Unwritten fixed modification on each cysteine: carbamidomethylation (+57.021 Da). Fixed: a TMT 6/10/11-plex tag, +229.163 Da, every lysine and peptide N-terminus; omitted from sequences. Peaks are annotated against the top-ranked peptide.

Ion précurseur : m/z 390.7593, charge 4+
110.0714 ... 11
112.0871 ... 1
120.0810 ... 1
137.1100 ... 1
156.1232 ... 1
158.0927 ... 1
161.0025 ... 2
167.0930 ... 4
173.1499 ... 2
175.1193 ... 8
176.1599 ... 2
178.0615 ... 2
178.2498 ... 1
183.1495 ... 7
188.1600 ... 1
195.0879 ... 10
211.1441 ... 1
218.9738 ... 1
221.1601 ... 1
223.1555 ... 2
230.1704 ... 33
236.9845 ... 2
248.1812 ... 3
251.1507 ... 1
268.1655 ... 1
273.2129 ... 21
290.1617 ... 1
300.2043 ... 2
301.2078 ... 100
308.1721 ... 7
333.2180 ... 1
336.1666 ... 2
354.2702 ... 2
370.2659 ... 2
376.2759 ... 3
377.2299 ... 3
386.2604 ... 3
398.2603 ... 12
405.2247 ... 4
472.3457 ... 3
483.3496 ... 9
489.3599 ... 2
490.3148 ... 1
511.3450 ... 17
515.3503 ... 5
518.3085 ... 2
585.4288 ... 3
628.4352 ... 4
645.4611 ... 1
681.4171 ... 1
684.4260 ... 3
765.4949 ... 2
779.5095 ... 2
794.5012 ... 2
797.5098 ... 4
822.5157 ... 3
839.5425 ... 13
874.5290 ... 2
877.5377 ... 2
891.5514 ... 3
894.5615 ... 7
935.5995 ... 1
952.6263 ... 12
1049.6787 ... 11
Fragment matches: [(175.12, "y1"), (645.46, "y3"), (839.54, "y5"), (952.63, "y6"), (1049.68, "y7"), (301.21, "b1"), (398.26, "b2"), (511.35, "b3"), (158.09, "y1-17"), (515.35, "y2-17"), (628.44, "y3-17"), (765.49, "y4-17"), (822.52, "y5-17"), (935.60, "y6-17"), (273.21, "a1"), (370.27, "a2"), (483.35, "a3"), (386.26, "parent-18^4+"), (167.09, "internal GH-28"), (183.15, "internal PL-28"), (195.09, "internal GH"), (211.14, "internal PL"), (223.16, "internal HI-28"), (251.15, "internal HI"), (268.17, "internal PLG"), (308.17, "internal LGH"), (405.22, "internal PLGH"), (518.31, "internal PLGHI"), (110.07, "immonium H"), (112.09, "immonium R-17"), (230.17, "tag ion")]
Best match: APLPLGHIKR 0.99
PTMs: only the fixed ones
Molecular formula: C67[13C]8H128N18[15N]2O15
Calculated monoisotopic mass: 1559.0077 Da
Precursor error: +0.2 ppm
Intensity explained: 82%
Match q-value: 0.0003
Source protein: Leukotriene A-4 hydrolase (LTA4H, P09960)
Residues: 511-520
Observed mass: 1559.008 Da
Order taken from the database: G6-H7, I8-K9

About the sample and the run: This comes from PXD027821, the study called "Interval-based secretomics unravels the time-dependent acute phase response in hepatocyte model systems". Organism: Homo sapiens. Secretomes dried, processed by SP3, digested with trypsin/LysC, TMT-labelled, pooled, high-pH reversed-phase fractionated into 8 fractions; nanoLC C18 50 cm, DDA on Q Exactive Plus or Orbitrap Fusion Lumos. Experimental condition: material: secretome (cell culture supernatant). Protein cleavage by trypsin.